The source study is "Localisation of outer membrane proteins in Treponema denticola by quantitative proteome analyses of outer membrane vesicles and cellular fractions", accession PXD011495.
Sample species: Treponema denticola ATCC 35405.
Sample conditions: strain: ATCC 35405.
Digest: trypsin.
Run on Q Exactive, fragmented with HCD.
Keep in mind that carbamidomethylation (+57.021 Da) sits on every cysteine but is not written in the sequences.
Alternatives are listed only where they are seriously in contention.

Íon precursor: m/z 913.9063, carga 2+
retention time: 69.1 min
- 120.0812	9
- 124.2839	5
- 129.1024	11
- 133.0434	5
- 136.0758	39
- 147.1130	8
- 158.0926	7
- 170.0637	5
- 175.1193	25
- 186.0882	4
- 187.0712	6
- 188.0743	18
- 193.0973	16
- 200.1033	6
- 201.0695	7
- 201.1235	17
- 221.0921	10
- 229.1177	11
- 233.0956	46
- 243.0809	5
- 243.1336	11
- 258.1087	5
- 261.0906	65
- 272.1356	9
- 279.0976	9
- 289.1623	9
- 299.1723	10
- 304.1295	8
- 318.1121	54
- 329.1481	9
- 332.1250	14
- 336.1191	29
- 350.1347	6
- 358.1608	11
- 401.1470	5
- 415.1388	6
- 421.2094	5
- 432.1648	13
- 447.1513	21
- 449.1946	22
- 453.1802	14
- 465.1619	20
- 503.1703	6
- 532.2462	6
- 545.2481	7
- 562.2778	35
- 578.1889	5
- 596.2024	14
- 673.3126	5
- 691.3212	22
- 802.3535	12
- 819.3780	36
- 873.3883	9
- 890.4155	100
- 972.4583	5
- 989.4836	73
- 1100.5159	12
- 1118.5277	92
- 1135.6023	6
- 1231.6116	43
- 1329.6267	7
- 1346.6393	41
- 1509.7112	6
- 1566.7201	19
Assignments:
- 175.12: y(1) +R
- 289.16: y(2) +N
- 449.19: y(3) +C
- 562.28: y(4) +L
- 691.32: y(5) +E
- 819.38: y(6) +Q
- 890.42: y(7) +A
- 989.48: y(8) +V
- 1118.53: y(9) +E
- 1231.61: y(10) +I
- 1346.64: y(11) +D
- 1509.71: y(12) +Y
- 1566.72: y(13) +G
- 261.09: b(2) +ME
- 318.11: b(3) +G
- 596.20: b(5) +YD
- 158.09: y(1)-NH3
- 272.14: y(2)-NH3
- 432.16: y(3)-NH3
- 545.25: y(4)-NH3
- 673.31: y(5)-H2O
- 802.35: y(6)-NH3
- 873.39: y(7)-NH3
- 972.46: y(8)-NH3
- 1100.52: y(9)-H2O
- 243.08: b(2)-H2O
- 578.19: b(5)-H2O
- 233.10: a(2)
- 187.07: int(EG)
- 193.10: int(GY-CO)
- 200.10: int(AQ)
- 201.12: int(DI-CO)
- 221.09: int(GY)
- 229.12: int(DI)
- 243.13: int(IE)
- 258.11: int(QE)
- 279.10: int(YD)
- 299.17: int(VAQ)
- 329.15: int(AQE)
- 332.13: int(EGY-H2O)
- 336.12: int(GYD)
- 350.13: int(EGY)
- 358.16: int(DIE)
- 465.16: int(EGYD)
- 133.04: immonium C(cam)
- 136.08: immonium Y
Peptide: MEGYDIEVAQELCNR [99%]
Modified residues: only the fixed ones
Precursor mass error: +0.3 ppm
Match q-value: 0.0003
Protein match: Amino acid ABC transporter, amino acid-binding protein, putative (TDE_2092, Q73KX5)
Precursor neutral mass: 1825.798 Da